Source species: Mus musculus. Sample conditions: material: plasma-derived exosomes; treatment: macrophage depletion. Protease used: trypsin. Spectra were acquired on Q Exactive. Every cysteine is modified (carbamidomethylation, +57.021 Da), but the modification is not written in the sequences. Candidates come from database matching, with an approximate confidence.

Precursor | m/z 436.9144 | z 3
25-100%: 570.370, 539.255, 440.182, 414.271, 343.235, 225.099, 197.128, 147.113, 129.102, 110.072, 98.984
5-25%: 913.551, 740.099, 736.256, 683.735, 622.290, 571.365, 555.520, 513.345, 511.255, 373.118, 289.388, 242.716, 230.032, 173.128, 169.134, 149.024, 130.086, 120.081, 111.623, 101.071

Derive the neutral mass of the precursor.
First m/z − 1.00728, then × 3: 1307.721 Da.

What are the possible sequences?
SHSAGVTVGVAPVK (prob. 0.99)

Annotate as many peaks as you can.
147.113 y1
343.235 y3
414.271 y4
513.345 y5
570.370 y6
225.099 b2
440.182 b5
539.255 b6
129.102 y1-H2O
130.086 y1-NH3
622.290 b7-H2O
169.134 int(PV-CO)
197.128 int(PV)
110.072 H immonium

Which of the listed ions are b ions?
b2, b5 and b6.

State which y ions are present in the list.
y1, y3, y4, y5 and y6.

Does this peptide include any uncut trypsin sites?
No missed cleavages.

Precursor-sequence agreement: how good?
We calculate m/z 436.9139, so the error is +1.2 ppm.